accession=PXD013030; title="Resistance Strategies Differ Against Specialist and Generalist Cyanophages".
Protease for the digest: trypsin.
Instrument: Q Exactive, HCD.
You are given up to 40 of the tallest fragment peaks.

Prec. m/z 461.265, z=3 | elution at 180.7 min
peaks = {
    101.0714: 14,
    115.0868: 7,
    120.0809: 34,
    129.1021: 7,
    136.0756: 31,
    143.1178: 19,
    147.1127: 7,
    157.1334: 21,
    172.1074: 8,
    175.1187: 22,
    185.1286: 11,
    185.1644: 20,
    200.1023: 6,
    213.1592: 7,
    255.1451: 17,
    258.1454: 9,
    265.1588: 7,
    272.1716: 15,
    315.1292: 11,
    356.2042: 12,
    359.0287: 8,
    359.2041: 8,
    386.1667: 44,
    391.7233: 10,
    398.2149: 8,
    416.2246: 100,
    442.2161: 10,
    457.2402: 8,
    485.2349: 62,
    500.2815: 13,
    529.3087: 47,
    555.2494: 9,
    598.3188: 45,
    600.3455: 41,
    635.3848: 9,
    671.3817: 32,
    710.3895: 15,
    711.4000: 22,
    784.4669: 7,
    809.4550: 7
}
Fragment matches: y1+ (175.1187), y2+ (272.1716), y3+ (359.2041), y4+ (416.2246), y5+ (529.3087), y5++ (265.1588), y6+ (600.3455), y7+ (671.3817), y8+ (784.4669), b2+ (200.1023), b3+ (315.1292), b4+ (386.1667), b5+ (485.2349), b6+ (598.3188), b7+ (711.4000), y2-NH3+ (255.1451), y4-H2O+ (398.2149), a1+ (101.0714), a2+ (172.1074), a5+ (457.2402), internal LA-CO (157.1334), internal LA (185.1286), internal VL-CO (185.1644), internal VL (213.1592), internal IGS (258.1454)
Matches:
1. (cam)-AADAVLLAAIGSPR - 75%
Observed mass: 1380.773 Da